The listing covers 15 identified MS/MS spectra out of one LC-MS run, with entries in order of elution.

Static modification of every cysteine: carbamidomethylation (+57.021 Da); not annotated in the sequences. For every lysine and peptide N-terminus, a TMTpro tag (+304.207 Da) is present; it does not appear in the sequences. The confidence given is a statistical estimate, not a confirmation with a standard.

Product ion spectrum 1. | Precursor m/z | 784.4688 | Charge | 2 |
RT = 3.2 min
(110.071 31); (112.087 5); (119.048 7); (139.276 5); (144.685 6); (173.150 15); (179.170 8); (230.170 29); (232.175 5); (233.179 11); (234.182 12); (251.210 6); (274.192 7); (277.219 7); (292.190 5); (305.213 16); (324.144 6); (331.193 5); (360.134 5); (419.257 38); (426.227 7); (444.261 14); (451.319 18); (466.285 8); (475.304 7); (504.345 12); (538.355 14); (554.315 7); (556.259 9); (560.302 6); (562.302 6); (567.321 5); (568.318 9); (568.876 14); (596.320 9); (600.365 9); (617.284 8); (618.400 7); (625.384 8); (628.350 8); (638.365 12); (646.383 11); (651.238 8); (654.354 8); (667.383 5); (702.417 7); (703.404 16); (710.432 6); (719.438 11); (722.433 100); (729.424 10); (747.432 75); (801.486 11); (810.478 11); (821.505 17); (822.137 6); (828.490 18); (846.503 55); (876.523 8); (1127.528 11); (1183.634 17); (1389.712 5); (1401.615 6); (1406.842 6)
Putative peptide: NLNTVPSSK
Confidence in the match: 0.99
Backbone bonds with an ion: 7 of 8
Peak annotations: 722.433 y4; 747.432 b4; 846.503 b5; 419.257 b1; 451.319 y1; 828.490 b5-H2O; 821.505 y5; 305.213 cleaved tag; 538.355 y2; 504.345 a2; 646.383 b3; 719.438 a4; 729.424 b4-H2O; 625.384 y3

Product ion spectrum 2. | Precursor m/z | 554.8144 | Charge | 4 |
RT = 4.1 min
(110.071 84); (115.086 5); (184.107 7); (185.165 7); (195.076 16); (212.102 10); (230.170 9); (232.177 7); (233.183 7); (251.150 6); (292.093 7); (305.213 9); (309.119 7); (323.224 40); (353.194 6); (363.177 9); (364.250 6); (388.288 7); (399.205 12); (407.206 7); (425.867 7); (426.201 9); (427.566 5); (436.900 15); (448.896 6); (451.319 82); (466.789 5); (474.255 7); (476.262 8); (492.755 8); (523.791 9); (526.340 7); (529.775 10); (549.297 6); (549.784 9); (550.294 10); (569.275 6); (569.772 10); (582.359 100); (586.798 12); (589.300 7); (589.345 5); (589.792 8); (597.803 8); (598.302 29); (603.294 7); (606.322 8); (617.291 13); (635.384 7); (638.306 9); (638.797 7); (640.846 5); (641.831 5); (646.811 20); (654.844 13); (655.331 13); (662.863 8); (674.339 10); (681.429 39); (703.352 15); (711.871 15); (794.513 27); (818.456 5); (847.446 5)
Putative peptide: NPNTSEPQHLLVMK
Confidence in the match: 0.90
Backbone bonds with an ion: 6 of 13
Peak annotations: 582.359 y2; 110.071 imm(H); 451.319 y1; 681.429 y3; 794.513 y4; 646.811 b9-NH3++; 711.871 b10++; 703.352 b10-NH3++; 655.331 b9++; 212.102 internal PN; 305.213 cleaved tag; 363.177 internal PQH; 476.262 internal PQHL; 184.107 internal PN-CO; 635.384 y8++; 251.150 internal HL; 589.345 internal PQHLL

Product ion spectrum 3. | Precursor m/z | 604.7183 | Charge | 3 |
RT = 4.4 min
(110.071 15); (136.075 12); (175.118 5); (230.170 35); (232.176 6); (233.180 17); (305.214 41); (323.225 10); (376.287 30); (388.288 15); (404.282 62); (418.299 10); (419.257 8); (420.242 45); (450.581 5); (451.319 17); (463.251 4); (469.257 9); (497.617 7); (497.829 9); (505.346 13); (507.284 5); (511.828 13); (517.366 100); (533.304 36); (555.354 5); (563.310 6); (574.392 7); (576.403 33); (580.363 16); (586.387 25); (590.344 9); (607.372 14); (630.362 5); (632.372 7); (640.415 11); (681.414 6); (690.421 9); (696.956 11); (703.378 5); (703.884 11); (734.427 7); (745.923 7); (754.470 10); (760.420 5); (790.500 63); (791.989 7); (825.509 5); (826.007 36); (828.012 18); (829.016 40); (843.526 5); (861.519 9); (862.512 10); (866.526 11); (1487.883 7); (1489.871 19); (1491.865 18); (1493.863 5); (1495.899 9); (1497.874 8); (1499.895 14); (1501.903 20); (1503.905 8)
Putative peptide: DIGKPIEK
Confidence in the match: 0.99
Backbone bonds with an ion: 6 of 7
Peak annotations: 790.500 y4; 420.242 b1; 305.214 cleaved tag; 451.319 y1; 580.363 y2; 511.828 b4++; 696.956 y7++; 640.415 y6++; 590.344 b3; 681.414 b7++

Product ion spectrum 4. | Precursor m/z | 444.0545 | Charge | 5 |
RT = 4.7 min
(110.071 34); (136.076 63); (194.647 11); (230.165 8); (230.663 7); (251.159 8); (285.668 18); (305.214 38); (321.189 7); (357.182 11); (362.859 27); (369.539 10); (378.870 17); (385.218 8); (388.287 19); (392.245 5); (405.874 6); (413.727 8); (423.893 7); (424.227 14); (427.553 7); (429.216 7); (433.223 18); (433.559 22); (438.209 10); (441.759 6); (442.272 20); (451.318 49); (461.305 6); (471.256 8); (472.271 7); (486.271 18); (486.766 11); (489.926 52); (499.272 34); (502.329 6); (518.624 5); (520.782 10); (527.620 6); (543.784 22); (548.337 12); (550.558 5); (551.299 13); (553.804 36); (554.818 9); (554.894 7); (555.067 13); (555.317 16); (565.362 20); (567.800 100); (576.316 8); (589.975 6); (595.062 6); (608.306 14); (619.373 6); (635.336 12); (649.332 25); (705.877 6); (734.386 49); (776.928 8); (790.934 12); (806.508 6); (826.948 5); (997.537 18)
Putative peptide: HQAQIDHYLGLANK
Confidence in the match: 0.99
Backbone bonds with an ion: 13 of 13
Peak annotations: 567.800 b7++; 136.076 imm(Y); 489.926 b10+++; 451.318 y1; 734.386 b10++; 305.214 cleaved tag; 110.071 imm(H); 499.272 b6++; 649.332 b8++; 433.559 b8+++ isotope; 442.272 b1; 565.362 y2; 997.537 b6; 433.223 b8+++; 285.668 b2++; 378.870 b7+++; 555.317 precursor++++ 2nd isotope; 551.299 b12+++; 555.067 precursor++++ isotope; 548.337 y2-NH3; 790.934 b11++; 554.818 precursor++++; 385.218 b4++; 321.189 b3++; 441.759 b5++; 619.373 y3-NH3; 527.620 b11+++; 705.877 b9++; 806.508 y5

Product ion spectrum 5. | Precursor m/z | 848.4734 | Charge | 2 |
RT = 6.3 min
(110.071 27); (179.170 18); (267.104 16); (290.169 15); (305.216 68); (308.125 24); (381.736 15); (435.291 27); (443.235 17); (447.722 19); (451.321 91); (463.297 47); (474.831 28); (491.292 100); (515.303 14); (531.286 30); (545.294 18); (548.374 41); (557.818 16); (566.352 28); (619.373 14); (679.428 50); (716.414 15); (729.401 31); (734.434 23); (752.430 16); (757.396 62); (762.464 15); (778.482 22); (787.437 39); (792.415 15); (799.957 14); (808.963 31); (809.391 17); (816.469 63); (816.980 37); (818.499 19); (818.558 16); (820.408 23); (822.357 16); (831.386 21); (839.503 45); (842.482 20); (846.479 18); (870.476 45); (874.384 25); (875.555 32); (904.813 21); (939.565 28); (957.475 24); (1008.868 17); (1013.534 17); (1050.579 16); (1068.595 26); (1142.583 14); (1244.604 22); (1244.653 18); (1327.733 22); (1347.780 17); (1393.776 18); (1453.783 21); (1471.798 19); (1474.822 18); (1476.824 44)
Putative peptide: WHELM(ox)LDK
Confidence in the match: 0.99
Backbone bonds with an ion: 7 of 7
Peak annotations: 491.292 b1; 451.321 y1; 305.216 cleaved tag; 816.469 precursor-CH4SO++; 757.396 b3; 679.428 y3; 463.297 a1; 870.476 b4; 875.555 y5-CH4SO; 729.401 a3; 566.352 y2; 939.565 y5; 110.071 imm(H); 1068.595 y6; 842.482 a4; 1050.579 y6-H2O; 762.464 y4-CH4SO

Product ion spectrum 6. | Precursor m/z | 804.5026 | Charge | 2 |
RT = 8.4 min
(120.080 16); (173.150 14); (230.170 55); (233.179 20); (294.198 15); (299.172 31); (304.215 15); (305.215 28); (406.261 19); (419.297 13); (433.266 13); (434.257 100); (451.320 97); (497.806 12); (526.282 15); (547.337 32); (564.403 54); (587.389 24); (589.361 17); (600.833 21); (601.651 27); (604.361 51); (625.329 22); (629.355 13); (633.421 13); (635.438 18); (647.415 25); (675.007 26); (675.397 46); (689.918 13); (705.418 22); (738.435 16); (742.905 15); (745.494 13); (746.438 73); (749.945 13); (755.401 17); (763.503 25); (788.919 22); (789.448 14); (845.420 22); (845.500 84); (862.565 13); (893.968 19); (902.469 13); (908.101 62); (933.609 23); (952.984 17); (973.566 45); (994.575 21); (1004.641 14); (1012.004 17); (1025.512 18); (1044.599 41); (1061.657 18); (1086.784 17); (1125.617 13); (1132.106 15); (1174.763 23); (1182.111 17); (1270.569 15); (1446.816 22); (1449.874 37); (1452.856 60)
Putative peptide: EIGAAVQALK
Confidence in the match: 0.99
Backbone bonds with an ion: 9 of 9
Peak annotations: 434.257 b1; 451.320 y1; 845.500 b6; 746.438 b5; 564.403 y2; 604.361 b3; 675.397 b4; 973.566 b7; 1044.599 b8; 547.337 b2; 299.172 internal AVQ; 305.215 cleaved tag; 763.503 y4; 933.609 y6; 406.261 a1; 635.438 y3; 1061.657 y8; 1004.641 y7; 862.565 y5

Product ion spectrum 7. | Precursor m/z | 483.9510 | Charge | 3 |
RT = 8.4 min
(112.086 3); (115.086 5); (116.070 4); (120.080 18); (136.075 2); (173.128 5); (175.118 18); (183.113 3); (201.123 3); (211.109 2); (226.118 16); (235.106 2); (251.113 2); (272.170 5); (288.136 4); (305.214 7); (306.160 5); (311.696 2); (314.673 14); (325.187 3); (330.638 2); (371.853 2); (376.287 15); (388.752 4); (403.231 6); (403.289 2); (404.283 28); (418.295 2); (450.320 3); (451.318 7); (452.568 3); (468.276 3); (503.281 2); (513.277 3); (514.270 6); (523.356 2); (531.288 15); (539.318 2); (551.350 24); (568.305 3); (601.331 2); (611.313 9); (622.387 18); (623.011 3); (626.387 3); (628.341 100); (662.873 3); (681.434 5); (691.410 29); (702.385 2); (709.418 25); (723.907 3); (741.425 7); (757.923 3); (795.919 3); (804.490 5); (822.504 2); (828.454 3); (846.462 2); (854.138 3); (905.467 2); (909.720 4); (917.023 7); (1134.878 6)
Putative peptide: VFASLPQVER
Confidence in the match: 0.99
Backbone bonds with an ion: 8 of 9
Peak annotations: 628.341 y5; 691.410 b4-H2O; 404.283 b1; 709.418 b4; 551.350 b2; 120.080 imm(F); 622.387 b3; 175.118 y1; 226.118 internal PQ; 376.287 a1; 531.288 y4; 314.673 y5++; 611.313 y5-NH3; 305.214 cleaved tag; 741.425 y6; 403.231 y3; 306.160 y5-NH3++; 173.128 internal SL-CO; 804.490 b5-H2O; 325.187 internal PQV; 201.123 internal SL; 828.454 y7; 183.113 internal SL-H2O; 112.086 imm(R-NH3); 513.277 y4-H2O; 523.356 a2; 822.504 b5

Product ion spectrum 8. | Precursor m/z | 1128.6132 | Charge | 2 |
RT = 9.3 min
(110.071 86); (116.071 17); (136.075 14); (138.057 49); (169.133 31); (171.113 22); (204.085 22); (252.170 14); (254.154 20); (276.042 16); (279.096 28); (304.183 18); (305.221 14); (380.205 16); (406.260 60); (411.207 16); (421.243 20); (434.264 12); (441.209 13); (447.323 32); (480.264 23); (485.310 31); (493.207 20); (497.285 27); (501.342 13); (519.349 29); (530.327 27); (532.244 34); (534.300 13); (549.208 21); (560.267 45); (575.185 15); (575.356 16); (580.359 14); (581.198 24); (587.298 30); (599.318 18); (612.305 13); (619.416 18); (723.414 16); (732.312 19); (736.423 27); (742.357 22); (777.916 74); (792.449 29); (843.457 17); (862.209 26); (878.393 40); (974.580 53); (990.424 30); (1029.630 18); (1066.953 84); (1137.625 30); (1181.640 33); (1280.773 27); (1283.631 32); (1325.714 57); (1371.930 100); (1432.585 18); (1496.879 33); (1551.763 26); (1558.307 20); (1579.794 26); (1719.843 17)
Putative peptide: TLPSGCFNTPSIEKP
Confidence in the match: 0.90
Backbone bonds with an ion: 5 of 14
Peak annotations: 406.260 b1; 974.580 y6; 519.349 b2; 1579.794 b12; 116.071 y1; 1719.843 y13-H2O; 501.342 b2-H2O

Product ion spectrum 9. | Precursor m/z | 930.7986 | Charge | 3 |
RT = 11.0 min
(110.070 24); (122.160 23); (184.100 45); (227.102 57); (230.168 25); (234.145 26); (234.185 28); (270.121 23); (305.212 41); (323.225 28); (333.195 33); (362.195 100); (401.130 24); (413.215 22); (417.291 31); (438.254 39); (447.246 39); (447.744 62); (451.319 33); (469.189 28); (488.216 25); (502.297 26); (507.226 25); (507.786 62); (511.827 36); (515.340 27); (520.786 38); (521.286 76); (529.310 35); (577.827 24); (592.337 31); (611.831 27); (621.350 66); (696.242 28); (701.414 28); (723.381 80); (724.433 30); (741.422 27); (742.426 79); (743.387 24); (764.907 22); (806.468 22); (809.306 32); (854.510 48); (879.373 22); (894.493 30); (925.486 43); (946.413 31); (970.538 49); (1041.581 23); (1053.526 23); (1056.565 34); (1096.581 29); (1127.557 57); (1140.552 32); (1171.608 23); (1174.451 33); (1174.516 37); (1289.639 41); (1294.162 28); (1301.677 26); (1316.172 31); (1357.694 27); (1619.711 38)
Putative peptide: SHHGLGFLCCFGGSDIPEINLR
Confidence in the match: 0.90
Backbone bonds with an ion: 8 of 21
Peak annotations: 362.195 b4++; 723.381 b4; 854.510 y7; 305.212 cleaved tag; 447.246 b6++; 1619.711 y14-H2O; 520.786 b7++; 529.310 b2; 1056.565 y9; 1096.581 y10-NH3; 515.340 y4; 741.422 y6; 110.070 imm(H)

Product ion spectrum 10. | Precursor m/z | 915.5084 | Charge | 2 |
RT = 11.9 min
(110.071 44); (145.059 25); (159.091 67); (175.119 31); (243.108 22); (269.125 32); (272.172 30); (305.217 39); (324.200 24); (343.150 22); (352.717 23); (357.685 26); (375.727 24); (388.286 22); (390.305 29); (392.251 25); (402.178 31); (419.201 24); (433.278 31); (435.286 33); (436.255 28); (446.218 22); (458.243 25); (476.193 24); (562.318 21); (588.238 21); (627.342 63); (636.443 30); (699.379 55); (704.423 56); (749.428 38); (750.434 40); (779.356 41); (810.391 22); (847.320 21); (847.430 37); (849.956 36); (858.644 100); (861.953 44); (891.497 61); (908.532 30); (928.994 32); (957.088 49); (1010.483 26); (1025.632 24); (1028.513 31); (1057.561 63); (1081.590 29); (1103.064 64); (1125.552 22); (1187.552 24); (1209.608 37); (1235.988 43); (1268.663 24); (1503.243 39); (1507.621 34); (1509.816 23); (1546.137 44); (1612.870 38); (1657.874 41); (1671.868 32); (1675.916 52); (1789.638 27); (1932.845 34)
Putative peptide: GTVAAVYDVTLNFR
Confidence in the match: 0.90
Backbone bonds with an ion: 4 of 13
Peak annotations: 704.423 b5; 749.428 y6; 847.430 y7-NH3; 435.286 a2; 175.119 y1; 1081.590 b8; 1010.483 y8-NH3; 1268.663 y11; 419.201 y3-NH3

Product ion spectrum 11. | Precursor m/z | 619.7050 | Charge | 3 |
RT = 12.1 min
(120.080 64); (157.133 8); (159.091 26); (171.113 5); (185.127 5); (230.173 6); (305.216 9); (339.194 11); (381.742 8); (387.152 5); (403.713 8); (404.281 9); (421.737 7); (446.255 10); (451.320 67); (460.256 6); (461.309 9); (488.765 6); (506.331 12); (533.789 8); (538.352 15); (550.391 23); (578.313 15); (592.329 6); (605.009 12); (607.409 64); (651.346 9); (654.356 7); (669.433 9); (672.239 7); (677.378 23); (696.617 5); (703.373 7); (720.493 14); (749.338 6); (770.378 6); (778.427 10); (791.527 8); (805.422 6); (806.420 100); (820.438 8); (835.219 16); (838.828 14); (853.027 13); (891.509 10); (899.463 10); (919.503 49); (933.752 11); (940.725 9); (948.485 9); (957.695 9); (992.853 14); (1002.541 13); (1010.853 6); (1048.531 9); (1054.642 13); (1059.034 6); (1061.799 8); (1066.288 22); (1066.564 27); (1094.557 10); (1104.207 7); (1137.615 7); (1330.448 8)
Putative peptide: ESGVELFAIGVK
Confidence in the match: 0.99
Backbone bonds with an ion: 9 of 11
Peak annotations: 806.420 b5; 451.320 y1; 607.409 y3; 120.080 imm(F); 919.503 b6; 1066.564 b7; 550.391 y2; 677.378 b4; 578.313 b3; 720.493 y4; 778.427 a5; 891.509 a6; 305.216 cleaved tag; 157.133 internal AI-CO; 791.527 y5; 1137.615 b8; 185.127 internal AI; 171.113 internal IG

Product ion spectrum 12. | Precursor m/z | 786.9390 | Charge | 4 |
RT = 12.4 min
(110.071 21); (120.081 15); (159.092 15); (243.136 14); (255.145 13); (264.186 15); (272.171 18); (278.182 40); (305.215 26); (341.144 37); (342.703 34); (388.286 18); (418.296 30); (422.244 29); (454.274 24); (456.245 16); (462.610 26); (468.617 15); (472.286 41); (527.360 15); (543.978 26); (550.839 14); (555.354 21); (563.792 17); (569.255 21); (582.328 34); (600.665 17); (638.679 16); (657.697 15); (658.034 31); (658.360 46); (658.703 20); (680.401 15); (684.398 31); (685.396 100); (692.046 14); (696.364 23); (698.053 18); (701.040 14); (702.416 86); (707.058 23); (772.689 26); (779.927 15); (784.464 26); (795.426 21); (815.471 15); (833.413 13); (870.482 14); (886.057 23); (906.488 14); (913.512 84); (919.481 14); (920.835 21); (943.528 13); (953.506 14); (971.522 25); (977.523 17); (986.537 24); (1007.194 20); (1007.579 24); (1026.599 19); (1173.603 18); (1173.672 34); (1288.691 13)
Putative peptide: LHEWTKPENLDFIEVNVSLPR
Confidence in the match: 0.99
Backbone bonds with an ion: 16 of 20
Peak annotations: 685.396 y6; 702.416 b6++; 913.512 y8; 472.286 y4; 278.182 b2++; 341.144 internal PEN; 1173.672 y10; 342.703 b3++; 658.034 b11+++; 684.398 b3; 418.296 b1; 784.464 y7; 543.978 b8+++; 305.215 cleaved tag; 971.522 b5; 454.274 y4-H2O; 986.537 b11++; 707.058 b12+++; 569.255 internal PENLD; 110.071 imm(H); 920.835 b18+++; 555.354 b2; 1026.599 y9; 272.171 y2; 977.523 b11-H2O++; 456.245 internal IEVN; 468.617 b6+++; 527.360 a2; 120.081 imm(F); 815.471 b8++; 159.092 imm(W); 953.506 b5-H2O; 870.482 b4; 1288.691 y11; 943.528 a5; 255.145 y2-NH3

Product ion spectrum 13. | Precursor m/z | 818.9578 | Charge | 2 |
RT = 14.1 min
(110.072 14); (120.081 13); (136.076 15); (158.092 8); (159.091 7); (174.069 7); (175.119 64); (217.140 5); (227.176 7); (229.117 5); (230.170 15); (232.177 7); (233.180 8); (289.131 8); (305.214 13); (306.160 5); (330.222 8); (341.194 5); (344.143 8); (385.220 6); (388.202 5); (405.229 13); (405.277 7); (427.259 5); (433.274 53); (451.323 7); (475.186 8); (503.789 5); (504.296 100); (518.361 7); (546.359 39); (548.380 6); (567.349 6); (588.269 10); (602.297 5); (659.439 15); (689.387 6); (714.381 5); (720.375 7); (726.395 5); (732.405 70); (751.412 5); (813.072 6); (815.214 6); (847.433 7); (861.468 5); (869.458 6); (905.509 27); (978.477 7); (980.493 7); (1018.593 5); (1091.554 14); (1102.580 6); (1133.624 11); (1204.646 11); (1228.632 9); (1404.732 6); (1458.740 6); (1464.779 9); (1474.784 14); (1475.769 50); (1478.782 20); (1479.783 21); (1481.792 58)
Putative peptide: QLLMDLDVVMR
Confidence in the match: 0.99
Backbone bonds with an ion: 10 of 10
Peak annotations: 504.296 y4; 732.405 y6; 175.119 y1; 433.274 b1; 546.359 b2; 905.509 b5; 659.439 b3; 1091.554 y9; 305.214 cleaved tag; 405.229 y3; 1204.646 y10; 1133.624 b7; 158.092 y1-NH3; 475.186 internal MDLD; 289.131 y2-NH3; 344.143 internal DLD; 405.277 a1; 978.477 y8; 227.176 internal LL; 518.361 a2; 847.433 y7; 602.297 y5-NH3; 427.259 internal LDVV; 1018.593 b6; 306.160 y2; 229.117 internal DL; 388.202 y3-NH3

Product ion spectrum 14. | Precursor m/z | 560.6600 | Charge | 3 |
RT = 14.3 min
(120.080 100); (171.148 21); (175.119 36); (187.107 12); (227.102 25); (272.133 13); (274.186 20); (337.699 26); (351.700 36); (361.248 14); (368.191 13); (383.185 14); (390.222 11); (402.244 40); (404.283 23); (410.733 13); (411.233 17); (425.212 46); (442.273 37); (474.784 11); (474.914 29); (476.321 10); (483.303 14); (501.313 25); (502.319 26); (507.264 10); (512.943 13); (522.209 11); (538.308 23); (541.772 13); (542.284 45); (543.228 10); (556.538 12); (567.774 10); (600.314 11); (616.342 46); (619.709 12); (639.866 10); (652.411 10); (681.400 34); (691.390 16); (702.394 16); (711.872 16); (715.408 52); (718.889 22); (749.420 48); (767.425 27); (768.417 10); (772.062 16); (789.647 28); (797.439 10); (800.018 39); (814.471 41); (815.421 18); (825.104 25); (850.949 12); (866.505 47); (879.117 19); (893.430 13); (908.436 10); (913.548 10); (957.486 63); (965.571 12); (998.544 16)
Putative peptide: VFESVVVDVLNR
Confidence in the match: 0.99
Backbone bonds with an ion: 8 of 11
Peak annotations: 120.080 imm(F); 715.408 y6; 749.420 b4-H2O; 866.505 b5; 616.342 y5; 814.471 y7; 402.244 y3; 175.119 y1; 767.425 b4; 501.313 y4; 404.283 b1; 483.303 y4-H2O; 272.133 y2-NH3; 965.571 b6; 797.439 y7-NH3; 913.548 y8

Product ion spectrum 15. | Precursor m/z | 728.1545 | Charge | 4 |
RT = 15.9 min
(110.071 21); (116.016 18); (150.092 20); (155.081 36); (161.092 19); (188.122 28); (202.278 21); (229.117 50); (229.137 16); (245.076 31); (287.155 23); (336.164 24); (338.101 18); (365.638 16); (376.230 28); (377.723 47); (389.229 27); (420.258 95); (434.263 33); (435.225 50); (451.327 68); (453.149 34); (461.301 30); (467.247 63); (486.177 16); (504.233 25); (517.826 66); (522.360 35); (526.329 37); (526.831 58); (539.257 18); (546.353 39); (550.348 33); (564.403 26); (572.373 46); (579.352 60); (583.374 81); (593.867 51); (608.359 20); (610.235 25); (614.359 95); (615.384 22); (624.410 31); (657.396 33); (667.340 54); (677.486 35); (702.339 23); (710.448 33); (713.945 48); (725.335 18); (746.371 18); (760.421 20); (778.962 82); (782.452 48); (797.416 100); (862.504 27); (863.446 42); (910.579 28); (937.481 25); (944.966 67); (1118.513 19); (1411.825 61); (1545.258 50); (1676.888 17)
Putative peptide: VGALHGVLYVLECDLLDDTAK
Confidence in the match: 0.90
Backbone bonds with an ion: 7 of 20
Peak annotations: 420.258 b6++; 451.327 y1; 713.945 b11++; 526.329 b8++; 522.360 y2; 657.396 b10++; 461.301 b2; 110.071 imm(H)

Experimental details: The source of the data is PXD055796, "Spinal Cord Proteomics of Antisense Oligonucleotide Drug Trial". Taxon: Homo sapiens. The sample: run type: fraction series; material: spinal cord tissue; extract: high-pH reversed-phase peptide fraction; fraction: 05. The peptides come from proteins digested with trypsin. Instrument: Orbitrap Astral, HCD.